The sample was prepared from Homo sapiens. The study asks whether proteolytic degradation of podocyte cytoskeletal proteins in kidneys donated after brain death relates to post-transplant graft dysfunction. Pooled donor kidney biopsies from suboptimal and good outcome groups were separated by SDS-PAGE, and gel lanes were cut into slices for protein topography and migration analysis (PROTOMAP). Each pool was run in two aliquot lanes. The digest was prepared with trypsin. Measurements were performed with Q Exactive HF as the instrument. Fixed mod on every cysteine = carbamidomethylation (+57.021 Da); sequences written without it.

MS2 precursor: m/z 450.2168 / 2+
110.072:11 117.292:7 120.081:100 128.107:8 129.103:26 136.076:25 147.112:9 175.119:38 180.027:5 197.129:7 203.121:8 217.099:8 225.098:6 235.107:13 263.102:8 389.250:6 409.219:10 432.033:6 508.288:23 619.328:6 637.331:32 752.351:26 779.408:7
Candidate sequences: {"FDEVYAR": 0.99}
PTMs: none; Elemental formula: C41H58N10O13; Monoisotopic mass: 898.4185 Da; Taxon: Homo sapiens; Residues the ladder does not order: Y5-A6
Interpreted peaks:
* 120.081 = imm F
* 136.076 = imm Y
* 175.119 = y1
* 235.107 = a2
* 263.102 = b2
* 409.219 = y3
* 508.288 = y4
* 637.331 = y5
* 752.351 = y6